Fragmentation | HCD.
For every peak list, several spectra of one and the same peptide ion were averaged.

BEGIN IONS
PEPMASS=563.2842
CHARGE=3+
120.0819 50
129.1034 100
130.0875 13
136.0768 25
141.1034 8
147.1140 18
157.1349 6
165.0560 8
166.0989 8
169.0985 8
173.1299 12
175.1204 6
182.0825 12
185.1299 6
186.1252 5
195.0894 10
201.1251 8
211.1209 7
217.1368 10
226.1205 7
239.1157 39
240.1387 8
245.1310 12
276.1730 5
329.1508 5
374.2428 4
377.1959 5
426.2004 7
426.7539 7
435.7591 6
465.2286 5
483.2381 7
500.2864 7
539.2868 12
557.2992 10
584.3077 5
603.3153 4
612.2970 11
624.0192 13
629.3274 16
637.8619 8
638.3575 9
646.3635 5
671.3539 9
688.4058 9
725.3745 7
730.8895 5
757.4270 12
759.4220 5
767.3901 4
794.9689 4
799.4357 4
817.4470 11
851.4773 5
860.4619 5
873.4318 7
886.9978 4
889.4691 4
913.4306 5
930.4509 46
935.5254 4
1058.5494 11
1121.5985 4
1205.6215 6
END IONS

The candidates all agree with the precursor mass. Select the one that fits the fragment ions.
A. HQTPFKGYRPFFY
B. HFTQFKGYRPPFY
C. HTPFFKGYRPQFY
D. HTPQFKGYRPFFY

Select C (HTPFFKGYRPQFY).

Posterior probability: 0.99
Fragment assignments: 120.0819 -> immonium F, 136.0768 -> immonium Y, 182.0825 -> y1, 211.1209 -> a2, 239.1157 -> b2, 329.1508 -> y2, 377.1959 -> internal GYR, 465.2286 -> b4-H2O, 483.2381 -> b4, 603.3153 -> y9++, 612.2970 -> b5-H2O, 671.3539 -> b11-H2O++, 725.3745 -> y11++, 767.3901 -> y12-NH3++, 873.4318 -> y6, 913.4306 -> y7-NH3, 930.4509 -> y7, 1058.5494 -> y8, 1205.6215 -> y9